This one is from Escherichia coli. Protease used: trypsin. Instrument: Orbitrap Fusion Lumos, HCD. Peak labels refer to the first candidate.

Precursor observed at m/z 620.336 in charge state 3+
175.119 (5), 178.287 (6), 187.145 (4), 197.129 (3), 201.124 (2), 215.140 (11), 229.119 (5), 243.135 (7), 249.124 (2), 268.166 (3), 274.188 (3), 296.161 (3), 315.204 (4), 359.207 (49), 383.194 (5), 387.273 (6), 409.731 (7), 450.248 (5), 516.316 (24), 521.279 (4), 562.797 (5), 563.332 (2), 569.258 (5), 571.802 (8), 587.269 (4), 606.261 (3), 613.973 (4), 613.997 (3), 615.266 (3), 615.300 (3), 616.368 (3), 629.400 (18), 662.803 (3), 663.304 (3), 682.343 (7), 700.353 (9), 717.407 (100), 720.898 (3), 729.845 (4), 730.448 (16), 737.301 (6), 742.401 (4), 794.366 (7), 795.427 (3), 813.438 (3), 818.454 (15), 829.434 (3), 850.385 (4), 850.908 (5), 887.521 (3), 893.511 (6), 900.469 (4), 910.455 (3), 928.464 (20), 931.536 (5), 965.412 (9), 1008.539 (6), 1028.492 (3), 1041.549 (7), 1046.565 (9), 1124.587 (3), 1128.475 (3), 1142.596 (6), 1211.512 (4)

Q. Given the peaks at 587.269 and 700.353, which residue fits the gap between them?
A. The two peaks differ by 113.084; this matches leucine or isoleucine (L/I), residue mass 113.084.

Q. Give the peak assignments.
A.
175.119	y1
450.248	y3
563.332	y4
717.407	y6
359.207	y6 2+
818.454	y7
409.731	y7 2+
931.536	y8
1046.565	y9
243.135	b2
587.269	b6
700.353	b7
813.438	b8
928.464	b9
1041.549	b10
1142.596	b11
720.898	y13-H2O 2+
296.161	b3-H2O
383.194	b4-H2O
569.258	b6-H2O
682.343	b7-H2O
795.427	b8-H2O
910.455	b9-H2O
1124.587	b11-H2O
215.140	a2
900.469	a9
201.124	internal-ID-CO
229.119	internal-ID
268.166	internal-PGL

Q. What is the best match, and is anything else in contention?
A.
#1 ELASGELIDLTPGLFQR (confidence 99%)
Probable second peptide in the scan: FTTEEEIDYTIELVR, charge 3, m/z 619.98; its peaks: b2 249.124, y2 274.188, y3 387.273, y4 516.316, y5 629.400, y6 730.448, b6 737.301, b7 850.385, y7 893.511, b8 965.412, y8 1008.539, b9 1128.475